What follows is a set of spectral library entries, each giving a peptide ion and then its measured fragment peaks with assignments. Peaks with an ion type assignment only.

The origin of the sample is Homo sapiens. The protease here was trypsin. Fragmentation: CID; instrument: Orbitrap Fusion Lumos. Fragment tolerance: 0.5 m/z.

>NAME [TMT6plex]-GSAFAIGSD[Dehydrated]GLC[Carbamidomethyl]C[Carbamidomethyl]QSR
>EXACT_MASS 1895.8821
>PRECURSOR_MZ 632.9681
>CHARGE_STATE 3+
|| m/z || intensity || Annotation ||
|| 417.4 || 321 || a3 or b7 2+ ||
|| 427.2 || 92 || b3-H2O ||
|| 489.4 || 107 || y8 2+ ||
|| 550.4 || 238 || y4 ||
|| 561.4 || 711 || y10 2+ ||
|| 592.4 || 241 || b4 ||
|| 617.8 || 464 || y11 2+ ||
|| 663.4 || 999 || b5 ||
|| 674.5 || 140 || b12 2+ ||
|| 710.3 || 410 || y5 ||
|| 711.4 || 144 || y5 M+1 ||
|| 776.5 || 883 || b6 ||
|| 818.5 || 141 || b14 2+ ||
|| 833.5 || 137 || b7 ||
|| 862.1 || 227 || b15 2+ ||
|| 880.5 || 92 || y7 ||
|| 920.6 || 144 || b8 ||
|| 977.4 || 116 || y8 ||
|| 1064.5 || 125 || y9 ||
|| 1121.5 || 354 || y10 ||
How sure: fairly confident, 85%
Next best: [TMT6plex]-GSAFAIGS[Dehydrated]DGLC[Carbamidomethyl]C[Carbamidomethyl]QSR: doubtful, 5%

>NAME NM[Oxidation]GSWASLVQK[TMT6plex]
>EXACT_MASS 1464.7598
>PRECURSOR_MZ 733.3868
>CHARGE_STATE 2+
|| m/z || intensity || Annotation ||
|| 376.3 || 477 || y1 ||
|| 377.3 || 92 || y1 M+1 ||
|| 487.3 || 123 || y2-NH3 ||
|| 504.4 || 999 || y2 ||
|| 574.2 || 140 || b5-H2O ||
|| 603.4 || 684 || y3 ||
|| 663.3 || 186 || b6 ||
|| 716.6 || 438 || y4 ||
|| 717.7 || 78 || y4 M+1 ||
|| 724.5 || 486 || parent-H2O 2+ ||
|| 803.6 || 743 || y5 ||
|| 845.4 || 178 || b8-H2O ||
|| 863.5 || 155 || b8 ||
|| 874.6 || 453 || y6 ||
|| 944.4 || 166 || b9-H2O ||
|| 962.5 || 265 || b9 ||
|| 1060.7 || 261 || y7 ||
|| 1090.6 || 232 || b10 ||
|| 1204.8 || 243 || y9 ||
How sure: confident, 99%

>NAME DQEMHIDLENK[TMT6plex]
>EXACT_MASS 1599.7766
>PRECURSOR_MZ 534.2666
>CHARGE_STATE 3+
|| m/z || intensity || Annotation ||
|| 216.3 || 30 || a2 ||
|| 226.2 || 42 || b2-H2O ||
|| 227.2 || 43 || b2-NH3 ||
|| 244.1 || 129 || b2 ||
|| 355.2 || 24 || b3-H2O ||
|| 366.8 || 82 || y4 2+ or y7 3+ ||
|| 373.3 || 54 || b3 ||
|| 376.4 || 349 || y1 ||
|| 377.4 || 31 || y1 M+1 ||
|| 424.4 || 28 || y5 2+ ||
|| 435.3 || 60 || b7 2+ ||
|| 473.4 || 115 || y2-NH3 ||
|| 474.3 || 30 || y2-NH3 M+1 ||
|| 481.0 || 25 || y6 2+ ||
|| 483.0 || 98 || b8-H2O 2+ ||
|| 490.4 || 999 || y2 ||
|| 491.7 || 303 || b8 2+ ||
|| 504.4 || 40 || b4 ||
|| 547.5 || 187 || b9-H2O 2+ ||
|| 549.4 || 36 || y7 2+ ||
|| 556.3 || 606 || b9 2+ ||
|| 601.4 || 33 || y3-H2O ||
|| 602.4 || 68 || y3-NH3 ||
|| 604.6 || 93 || b10-H2O 2+ ||
|| 613.6 || 286 || b10 2+ ||
|| 614.9 || 104 || y8 2+ ||
|| 619.5 || 163 || y3 ||
|| 620.4 || 24 || y3 M+1 ||
|| 641.4 || 28 || b5 ||
|| 670.4 || 125 || y9-H2O 2+ ||
|| 679.5 || 521 || y9 2+ ||
|| 732.5 || 19 || y4 ||
|| 754.4 || 49 || b6 ||
|| 851.4 || 36 || b7-H2O ||
|| 869.4 || 155 || b7 ||
|| 870.4 || 22 || b7 M+1 ||
|| 964.5 || 21 || b8-H2O ||
|| 982.5 || 196 || b8 ||
|| 983.5 || 28 || b8 M+1 ||
|| 1111.6 || 101 || b9 ||
|| 1112.5 || 18 || b9 M+1 ||
How sure: confident, 99%